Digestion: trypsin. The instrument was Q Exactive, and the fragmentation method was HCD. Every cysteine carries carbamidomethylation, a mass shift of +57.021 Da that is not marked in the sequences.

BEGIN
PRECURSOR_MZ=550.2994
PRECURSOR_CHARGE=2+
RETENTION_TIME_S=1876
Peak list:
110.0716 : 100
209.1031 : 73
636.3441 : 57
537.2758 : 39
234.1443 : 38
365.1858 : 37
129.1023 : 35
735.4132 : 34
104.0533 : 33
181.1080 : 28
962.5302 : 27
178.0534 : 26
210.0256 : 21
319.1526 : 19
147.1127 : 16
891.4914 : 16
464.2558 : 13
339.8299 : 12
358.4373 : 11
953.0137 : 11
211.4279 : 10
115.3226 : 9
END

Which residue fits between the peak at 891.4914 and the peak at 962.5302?
The residue matching the gap of 71.0388 is alanine (A), residue mass 71.0371.

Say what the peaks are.
147.1127	y1 +K
234.1443	y2 +S
365.1858	y3 +M
464.2558	y4 +V
891.4914	y8
962.5302	y9 +A
209.1031	b2 +HA
537.2758	b5 +QSL
636.3441	b6 +V
735.4132	b7 +V
129.1023	y1-H2O
319.1526	b3-H2O
181.1080	a2
104.0533	immonium M
110.0716	immonium H

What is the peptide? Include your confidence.
HAQSLVVMSK
ID confidence: near certain, 99%

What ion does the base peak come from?
Ion: immonium H. m/z: 110.0716. Corresponds to the immonium ion of histidine.

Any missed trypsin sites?
No missed sites.

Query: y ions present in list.
y1, y2, y3, y4, y8 and y9.